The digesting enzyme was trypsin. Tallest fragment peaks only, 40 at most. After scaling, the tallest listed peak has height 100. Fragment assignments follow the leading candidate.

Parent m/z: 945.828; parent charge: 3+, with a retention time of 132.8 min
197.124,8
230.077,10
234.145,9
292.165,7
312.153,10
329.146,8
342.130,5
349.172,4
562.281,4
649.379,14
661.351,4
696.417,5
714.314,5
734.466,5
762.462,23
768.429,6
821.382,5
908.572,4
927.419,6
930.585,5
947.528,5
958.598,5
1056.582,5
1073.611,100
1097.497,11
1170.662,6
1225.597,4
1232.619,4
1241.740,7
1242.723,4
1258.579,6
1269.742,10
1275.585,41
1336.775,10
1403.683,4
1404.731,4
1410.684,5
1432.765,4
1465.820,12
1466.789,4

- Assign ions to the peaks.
  234.15 (y2 +SK), 349.17 (y3 +D), 562.28 (y5 +NV), 661.35 (y6 +V), 821.38 (y7 +C(cam)), 1275.59 (y11), 1403.68 (y12 +K), 649.38 (b5), 762.46 (b6 +I), 1073.61 (b9 +PVD), 1170.66 (b10 +P), 1269.74 (b11 +V), 1056.58 (b9-NH3), 734.47 (a6), 1241.74 (a11), 292.17 (YK internal), 312.15 (PVD internal), 329.15 (NVD internal), 342.13 (PED internal), 714.31 (PEDLC(cam)V internal)

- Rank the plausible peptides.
  RLHLEIPVDPVYKPEDLC(cam)VNVDSK (confidence 99%)

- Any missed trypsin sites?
  Yes; the enzyme missed 1, after R1.